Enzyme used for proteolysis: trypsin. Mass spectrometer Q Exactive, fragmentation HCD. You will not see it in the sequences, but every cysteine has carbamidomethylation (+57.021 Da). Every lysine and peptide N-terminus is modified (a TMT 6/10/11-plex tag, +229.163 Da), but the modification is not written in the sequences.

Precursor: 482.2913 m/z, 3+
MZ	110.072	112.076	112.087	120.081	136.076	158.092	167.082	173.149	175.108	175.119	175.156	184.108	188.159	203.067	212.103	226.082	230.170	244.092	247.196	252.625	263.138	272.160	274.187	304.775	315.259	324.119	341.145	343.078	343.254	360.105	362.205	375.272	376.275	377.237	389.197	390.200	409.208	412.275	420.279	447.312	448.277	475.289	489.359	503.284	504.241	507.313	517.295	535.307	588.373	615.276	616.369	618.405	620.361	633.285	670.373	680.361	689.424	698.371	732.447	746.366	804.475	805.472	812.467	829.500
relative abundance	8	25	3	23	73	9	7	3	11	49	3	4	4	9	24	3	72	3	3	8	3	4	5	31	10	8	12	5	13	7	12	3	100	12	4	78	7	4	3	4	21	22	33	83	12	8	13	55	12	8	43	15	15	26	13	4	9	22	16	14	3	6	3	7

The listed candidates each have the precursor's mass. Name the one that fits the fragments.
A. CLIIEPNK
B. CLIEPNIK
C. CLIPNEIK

Answer: C (CLIPNEIK). A count of matched b and y ions gives 5 for A, 6 for B and 8 for C.

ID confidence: 99%
Peak annotations: 230.170 intact tag, 341.145 internal PNE, 362.205 a1, 376.275 y1, 390.200 b1, 475.289 a2, 489.359 y2, 503.284 b2, 588.373 a3, 616.369 b3, 618.405 y3, 732.447 y4, 812.467 y5-NH3, 829.500 y5